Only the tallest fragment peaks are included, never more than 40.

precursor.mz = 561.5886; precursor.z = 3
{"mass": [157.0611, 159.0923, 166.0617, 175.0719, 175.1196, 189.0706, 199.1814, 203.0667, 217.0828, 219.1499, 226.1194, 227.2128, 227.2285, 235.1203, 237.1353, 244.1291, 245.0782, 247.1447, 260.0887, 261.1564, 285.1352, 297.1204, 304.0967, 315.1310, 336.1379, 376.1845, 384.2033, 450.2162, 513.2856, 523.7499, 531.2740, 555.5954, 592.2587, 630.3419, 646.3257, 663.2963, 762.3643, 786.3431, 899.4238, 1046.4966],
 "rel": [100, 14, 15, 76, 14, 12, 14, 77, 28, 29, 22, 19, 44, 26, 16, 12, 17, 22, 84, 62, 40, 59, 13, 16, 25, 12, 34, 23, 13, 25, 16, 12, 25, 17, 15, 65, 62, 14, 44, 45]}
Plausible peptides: {"SDGMFVFHVASEDNK": "firm, 99%"}
Modifications: none
Molecular formula: C73H107N19O25S
Theoretical neutral mass: 1681.7406 Da
Mass error: +2.0 ppm
Termini: one end was not made by the enzyme
Order taken from the database: S1-D2, M4-V6, S11-E12, N14-K15
Annotation:
- 175.0719: a2
- 189.0706: internal GM
- 203.0667: b2
- 217.0828: internal SE
- 219.1499: internal FV-CO
- 237.1353: internal HV
- 244.1291: y2-NH3
- 245.0782: internal ED
- 247.1447: internal FV
- 260.0887: b3
- 261.1564: y2
- 285.1352: internal FH
- 304.0967: internal DGM
- 336.1379: internal GMF
- 376.1845: y3
- 384.2033: internal VFH
- 450.2162: y8++
- 523.7499: y9++
- 531.2740: internal FVFH
- 592.2587: y5
- 663.2963: y6
- 762.3643: y7
- 899.4238: y8
- 1046.4966: y9

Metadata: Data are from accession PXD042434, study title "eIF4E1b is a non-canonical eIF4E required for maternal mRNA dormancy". The biological source of the sample is Danio rerio. The protease here was trypsin. Fragmented by HCD.